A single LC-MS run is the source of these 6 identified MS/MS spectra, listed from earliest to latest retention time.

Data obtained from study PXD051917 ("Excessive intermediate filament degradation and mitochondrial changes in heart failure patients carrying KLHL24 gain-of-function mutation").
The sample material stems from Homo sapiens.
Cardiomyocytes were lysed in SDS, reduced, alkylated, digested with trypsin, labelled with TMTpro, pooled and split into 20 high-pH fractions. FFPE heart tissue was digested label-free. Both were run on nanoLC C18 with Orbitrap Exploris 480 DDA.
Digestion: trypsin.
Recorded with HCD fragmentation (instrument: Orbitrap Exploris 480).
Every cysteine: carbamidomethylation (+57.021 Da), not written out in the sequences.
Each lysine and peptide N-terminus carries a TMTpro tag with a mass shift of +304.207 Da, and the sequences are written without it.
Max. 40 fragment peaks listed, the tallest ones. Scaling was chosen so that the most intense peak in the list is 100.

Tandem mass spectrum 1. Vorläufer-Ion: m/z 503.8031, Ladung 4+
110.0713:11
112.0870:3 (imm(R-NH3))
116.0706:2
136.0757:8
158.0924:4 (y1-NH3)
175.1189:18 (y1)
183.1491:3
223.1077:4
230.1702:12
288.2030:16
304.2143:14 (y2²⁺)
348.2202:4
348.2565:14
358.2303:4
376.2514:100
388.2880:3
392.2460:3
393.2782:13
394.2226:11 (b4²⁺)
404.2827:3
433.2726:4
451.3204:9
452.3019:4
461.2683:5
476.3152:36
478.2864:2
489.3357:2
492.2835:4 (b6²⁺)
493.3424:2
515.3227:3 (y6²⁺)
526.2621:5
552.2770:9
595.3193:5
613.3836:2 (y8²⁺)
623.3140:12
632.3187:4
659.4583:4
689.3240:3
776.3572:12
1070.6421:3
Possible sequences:
1. RPNDPVPIPDKR, 90%
Calculated mass: 2011.1824 Da
Error: +0.4 ppm
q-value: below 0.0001
Protein match: Sin3 histone deacetylase corepressor complex component SDS3 (SUDS3, Q9H7L9)
Protein positions: 188-199
Observed mass: 2011.183 Da

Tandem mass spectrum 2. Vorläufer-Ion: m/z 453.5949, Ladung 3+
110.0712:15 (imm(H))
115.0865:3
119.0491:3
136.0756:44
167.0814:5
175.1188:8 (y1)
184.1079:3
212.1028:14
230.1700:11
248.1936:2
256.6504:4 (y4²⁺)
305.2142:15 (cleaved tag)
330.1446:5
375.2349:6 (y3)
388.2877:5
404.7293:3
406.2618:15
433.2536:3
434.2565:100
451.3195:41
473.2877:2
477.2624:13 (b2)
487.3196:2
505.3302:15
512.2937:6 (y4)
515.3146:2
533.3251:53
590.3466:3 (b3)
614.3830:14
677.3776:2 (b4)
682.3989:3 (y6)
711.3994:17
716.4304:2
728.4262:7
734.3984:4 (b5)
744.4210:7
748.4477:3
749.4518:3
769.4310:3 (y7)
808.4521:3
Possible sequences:
1. GDLSGLHSLR, 90%
Calculated mass: 1357.7639 Da
Error: -0.7 ppm
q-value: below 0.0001
Protein match: Xin actin-binding repeat-containing protein 1 (XIRP1, Q702N8)
Protein positions: 936-945
Observed mass: 1357.763 Da

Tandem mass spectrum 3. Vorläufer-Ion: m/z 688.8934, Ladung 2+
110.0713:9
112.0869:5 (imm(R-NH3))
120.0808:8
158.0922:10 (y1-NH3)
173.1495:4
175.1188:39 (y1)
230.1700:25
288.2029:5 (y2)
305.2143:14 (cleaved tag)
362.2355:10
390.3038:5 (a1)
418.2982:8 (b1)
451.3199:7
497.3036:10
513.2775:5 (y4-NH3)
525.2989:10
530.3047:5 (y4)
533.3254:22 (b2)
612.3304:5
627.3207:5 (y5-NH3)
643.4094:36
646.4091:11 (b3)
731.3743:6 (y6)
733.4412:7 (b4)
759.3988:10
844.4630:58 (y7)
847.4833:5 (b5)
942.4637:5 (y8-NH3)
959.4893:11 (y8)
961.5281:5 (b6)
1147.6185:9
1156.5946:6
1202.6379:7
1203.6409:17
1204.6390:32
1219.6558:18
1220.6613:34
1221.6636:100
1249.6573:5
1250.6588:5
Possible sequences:
1. LDISNNQLR, 99%
Calculated mass: 1375.7744 Da
Error: -1.6 ppm
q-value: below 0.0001
Protein match: Leucine-rich repeat transmembrane protein FLRT2 (FLRT2, O43155)
Protein positions: 281-289
Observed mass: 1375.772 Da

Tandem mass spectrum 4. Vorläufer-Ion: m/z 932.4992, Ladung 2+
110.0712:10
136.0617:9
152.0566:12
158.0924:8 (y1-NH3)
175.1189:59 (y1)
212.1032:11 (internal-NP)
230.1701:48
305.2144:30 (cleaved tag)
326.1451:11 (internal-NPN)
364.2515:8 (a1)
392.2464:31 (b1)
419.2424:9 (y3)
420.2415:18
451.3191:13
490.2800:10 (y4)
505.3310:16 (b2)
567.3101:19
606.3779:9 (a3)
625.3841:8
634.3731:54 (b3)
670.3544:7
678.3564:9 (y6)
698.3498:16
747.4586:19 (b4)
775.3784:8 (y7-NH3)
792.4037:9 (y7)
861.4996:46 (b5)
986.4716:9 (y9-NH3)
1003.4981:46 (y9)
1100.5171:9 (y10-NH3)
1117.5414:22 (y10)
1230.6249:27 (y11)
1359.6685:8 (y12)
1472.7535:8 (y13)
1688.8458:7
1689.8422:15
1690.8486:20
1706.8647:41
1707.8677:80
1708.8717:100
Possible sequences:
1. SLELNPNNSTAMLR, 99%
Calculated mass: 1862.9845 Da
Error: -0.3 ppm
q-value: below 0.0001
Protein match: Protein SGT1 homolog (SUGT1, Q9Y2Z0)
Protein positions: 71-84
Observed mass: 1862.984 Da

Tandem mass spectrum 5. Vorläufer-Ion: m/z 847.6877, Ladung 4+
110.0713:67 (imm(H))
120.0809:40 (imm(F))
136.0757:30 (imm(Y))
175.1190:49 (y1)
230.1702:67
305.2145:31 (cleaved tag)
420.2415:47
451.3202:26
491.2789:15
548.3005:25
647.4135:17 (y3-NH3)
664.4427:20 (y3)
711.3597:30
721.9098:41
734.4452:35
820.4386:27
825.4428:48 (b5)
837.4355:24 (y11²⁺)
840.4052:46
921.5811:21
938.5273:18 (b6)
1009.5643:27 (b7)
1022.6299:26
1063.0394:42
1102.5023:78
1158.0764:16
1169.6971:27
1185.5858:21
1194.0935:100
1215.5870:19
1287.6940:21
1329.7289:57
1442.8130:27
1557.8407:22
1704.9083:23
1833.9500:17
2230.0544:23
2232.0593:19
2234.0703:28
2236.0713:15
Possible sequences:
1. FTGTNIAPDEHVQPQLMFDYDGKR, 90%
Calculated mass: 3386.7215 Da
Error: +0.1 ppm
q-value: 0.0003
Protein match: Pre-mRNA-splicing factor SLU7 (SLU7, O95391)
Protein positions: 144-167
Observed mass: 3386.722 Da

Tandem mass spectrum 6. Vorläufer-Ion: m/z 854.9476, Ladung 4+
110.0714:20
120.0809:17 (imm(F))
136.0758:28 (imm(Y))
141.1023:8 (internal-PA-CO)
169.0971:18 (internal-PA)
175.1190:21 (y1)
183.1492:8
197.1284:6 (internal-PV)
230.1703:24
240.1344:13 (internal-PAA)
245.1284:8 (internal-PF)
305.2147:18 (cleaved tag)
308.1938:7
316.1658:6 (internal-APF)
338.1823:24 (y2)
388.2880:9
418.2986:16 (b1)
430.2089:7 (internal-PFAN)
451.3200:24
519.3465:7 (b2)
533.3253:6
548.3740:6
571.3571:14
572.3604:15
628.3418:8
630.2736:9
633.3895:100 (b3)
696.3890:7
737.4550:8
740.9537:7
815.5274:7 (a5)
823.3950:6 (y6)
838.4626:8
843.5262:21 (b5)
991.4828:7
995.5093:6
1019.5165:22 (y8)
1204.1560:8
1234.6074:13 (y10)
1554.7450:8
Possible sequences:
1. ITNPLPAASSTDPAPFANINTPVLQEDYR, 90%
Calculated mass: 3415.7584 Da
Error: +0.8 ppm
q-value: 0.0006
Protein match: Isoform 10 of Sorbin and SH3 domain-containing protein 2 (SORBS2, O94875-10)
Protein positions: 27-55
Observed mass: 3415.761 Da